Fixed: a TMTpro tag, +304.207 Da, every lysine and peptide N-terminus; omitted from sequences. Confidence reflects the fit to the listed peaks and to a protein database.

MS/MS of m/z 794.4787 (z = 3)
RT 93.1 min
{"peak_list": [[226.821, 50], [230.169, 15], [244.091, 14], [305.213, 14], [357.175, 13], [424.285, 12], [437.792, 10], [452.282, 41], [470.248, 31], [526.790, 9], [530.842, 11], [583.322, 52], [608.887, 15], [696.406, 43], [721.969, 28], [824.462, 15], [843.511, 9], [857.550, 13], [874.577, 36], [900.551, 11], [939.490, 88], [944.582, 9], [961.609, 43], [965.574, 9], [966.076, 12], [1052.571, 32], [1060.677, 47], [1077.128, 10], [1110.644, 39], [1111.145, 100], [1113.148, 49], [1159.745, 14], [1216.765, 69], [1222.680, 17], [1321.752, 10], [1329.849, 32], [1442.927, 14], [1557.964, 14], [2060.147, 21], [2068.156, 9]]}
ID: FMLQDLLGVVSPGLKR
Certainty: 0.99
Competing matches: none
Theoretical neutral mass: 2380.4162 Da
Precursor mass error: -0.8 ppm
Intensity explained: 68%
Backbone bonds with an ion: 11 of 15
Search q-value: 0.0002
Precursor neutral mass: 2380.414 Da
Order taken from the database: P12-R16
Fragment ions:
* 244.091 = internal-QD
* 305.213 = whole tag
* 357.175 = internal-LQD
* 424.285 = a1
* 437.792 = y5 2+
* 452.282 = b1
* 530.842 = y7 2+
* 583.322 = b2
* 608.887 = y9 2+
* 696.406 = b3
* 721.969 = y11 2+
* 824.462 = b4
* 843.511 = y13 2+
* 857.550 = y5-NH3
* 874.577 = y5
* 939.490 = b5
* 944.582 = y6-NH3
* 961.609 = y6
* 965.574 = y15 2+
* 966.076 = y15 2+ isotope
* 1052.571 = b6
* 1060.677 = y7
* 1159.745 = y8
* 1216.765 = y9
* 1222.680 = b8
* 1321.752 = b9
* 1329.849 = y10
* 1442.927 = y11
* 1557.964 = y12

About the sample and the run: Digestion: trypsin. Instrument | Orbitrap Fusion Lumos.